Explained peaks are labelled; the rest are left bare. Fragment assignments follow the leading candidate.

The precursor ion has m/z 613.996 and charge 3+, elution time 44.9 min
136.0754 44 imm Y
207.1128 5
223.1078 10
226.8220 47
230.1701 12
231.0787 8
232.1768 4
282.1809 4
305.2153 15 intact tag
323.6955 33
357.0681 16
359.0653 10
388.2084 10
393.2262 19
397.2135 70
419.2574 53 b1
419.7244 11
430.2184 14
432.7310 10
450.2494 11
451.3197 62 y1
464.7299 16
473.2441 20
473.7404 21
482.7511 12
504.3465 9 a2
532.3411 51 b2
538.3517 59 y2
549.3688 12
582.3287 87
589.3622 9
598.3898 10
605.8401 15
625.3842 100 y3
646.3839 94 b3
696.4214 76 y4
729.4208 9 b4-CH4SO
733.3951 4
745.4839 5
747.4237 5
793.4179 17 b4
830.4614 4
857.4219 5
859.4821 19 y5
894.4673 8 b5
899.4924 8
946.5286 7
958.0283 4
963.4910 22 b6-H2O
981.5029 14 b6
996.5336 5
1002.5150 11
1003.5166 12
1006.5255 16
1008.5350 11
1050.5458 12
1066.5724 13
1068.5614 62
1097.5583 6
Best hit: [+304.2071]-NINM[+15.9949]TSYASSK[+304.2071]
Match confidence: 0.99
Close rivals: -
Modified residues: a TMTpro tag on the N-terminus, oxidation on M4 and a TMTpro tag on K11; Chemical formula: C66[13C]14H132N16[15N]4O26S; Explained intensity: 49%; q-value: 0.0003; Neutral mass: 1838.966 Da

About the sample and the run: Proteins were proteolysed with trypsin. What were the spectra measured on? Orbitrap Fusion Lumos.